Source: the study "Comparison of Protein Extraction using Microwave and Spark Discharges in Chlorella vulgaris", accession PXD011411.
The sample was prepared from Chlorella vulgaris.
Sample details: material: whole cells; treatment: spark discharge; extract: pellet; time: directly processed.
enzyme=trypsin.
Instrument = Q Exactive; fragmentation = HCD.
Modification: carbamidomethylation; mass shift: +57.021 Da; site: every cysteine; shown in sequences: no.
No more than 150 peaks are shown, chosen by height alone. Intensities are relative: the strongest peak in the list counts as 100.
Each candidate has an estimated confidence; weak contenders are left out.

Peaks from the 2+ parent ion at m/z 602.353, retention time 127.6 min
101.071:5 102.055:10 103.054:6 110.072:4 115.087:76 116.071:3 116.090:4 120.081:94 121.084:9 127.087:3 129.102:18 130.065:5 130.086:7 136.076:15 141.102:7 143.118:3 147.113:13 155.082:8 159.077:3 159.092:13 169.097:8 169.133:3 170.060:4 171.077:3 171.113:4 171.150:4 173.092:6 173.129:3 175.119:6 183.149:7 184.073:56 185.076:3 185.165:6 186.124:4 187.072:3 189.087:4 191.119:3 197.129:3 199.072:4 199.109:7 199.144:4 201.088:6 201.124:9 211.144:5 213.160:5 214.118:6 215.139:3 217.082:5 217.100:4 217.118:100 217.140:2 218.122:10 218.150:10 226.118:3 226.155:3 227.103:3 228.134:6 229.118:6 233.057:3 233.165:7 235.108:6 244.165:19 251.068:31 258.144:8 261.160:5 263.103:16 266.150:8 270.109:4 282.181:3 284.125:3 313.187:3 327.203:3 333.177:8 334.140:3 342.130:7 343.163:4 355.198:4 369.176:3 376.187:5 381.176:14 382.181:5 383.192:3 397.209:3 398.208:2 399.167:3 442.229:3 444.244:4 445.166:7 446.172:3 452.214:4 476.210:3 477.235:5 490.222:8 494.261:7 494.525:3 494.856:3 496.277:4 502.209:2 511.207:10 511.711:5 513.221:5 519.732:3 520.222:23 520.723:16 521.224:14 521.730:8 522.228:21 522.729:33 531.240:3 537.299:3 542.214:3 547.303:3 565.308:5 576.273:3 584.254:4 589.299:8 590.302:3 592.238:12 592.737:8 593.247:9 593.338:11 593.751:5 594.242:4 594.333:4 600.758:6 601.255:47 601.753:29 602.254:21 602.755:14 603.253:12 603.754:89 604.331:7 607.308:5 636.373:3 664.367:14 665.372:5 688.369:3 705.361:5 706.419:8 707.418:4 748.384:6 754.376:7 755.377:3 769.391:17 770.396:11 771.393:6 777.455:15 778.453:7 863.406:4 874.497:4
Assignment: APPADLVIPIPT
Probability: 0.99
Mods: none
Formula: C57H94N12O16
Intensity explained: 14%
Cleavages seen: 7 of 11
Species: Chlorella vulgaris
Neutral mass: 1202.691 Da
Cleavage: one end was not made by the enzyme
Stretches of unproven order: A1-P2, A4-D5, L6-V7, P11-T12
Assignments:
* 217.12 = y2
* 777.46 = b8
* 664.37 = b7
* 218.12 = y2 M+1
* 102.06 = y1-H2O
* 169.10 = b2
* 266.15 = b3
* 199.11 = y2-H2O
* 141.10 = a2
* 778.45 = b8 M+1
* 665.37 = b7 M+1
* 452.21 = b5
* 874.50 = b9
* 636.37 = a7